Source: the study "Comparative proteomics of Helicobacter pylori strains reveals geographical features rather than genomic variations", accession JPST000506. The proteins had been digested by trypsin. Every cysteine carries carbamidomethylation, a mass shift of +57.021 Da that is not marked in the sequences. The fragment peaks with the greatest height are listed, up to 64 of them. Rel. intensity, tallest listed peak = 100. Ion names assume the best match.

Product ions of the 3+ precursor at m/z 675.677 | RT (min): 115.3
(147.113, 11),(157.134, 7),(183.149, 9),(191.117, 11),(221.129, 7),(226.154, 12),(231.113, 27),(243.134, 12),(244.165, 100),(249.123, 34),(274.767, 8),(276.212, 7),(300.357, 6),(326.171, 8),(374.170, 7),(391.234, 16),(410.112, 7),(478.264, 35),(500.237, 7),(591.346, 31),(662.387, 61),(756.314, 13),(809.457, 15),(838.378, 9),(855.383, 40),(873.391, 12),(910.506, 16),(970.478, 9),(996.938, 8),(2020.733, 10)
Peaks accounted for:
y1: 147.113
y2: 244.165
y3: 391.234
y4: 478.264
y5: 591.346
y6: 662.387
y7: 809.457
y8: 910.506
b7: 873.391
y2-18: 226.154
b6-18: 756.314
b7-18: 855.383
a2: 249.123
internal-LE: 243.134
What it could be:
#1 EFLCHSVLETFALSFPK (99%)
Modified residues: only the fixed ones | Elemental formula: C95H141N21O26S | Source protein: Dihydroorotase (pyrC, P56465) | Position in protein: 144-160 | Species: Helicobacter pylori | Residues whose order the peaks leave open: E1-V7, L8-E9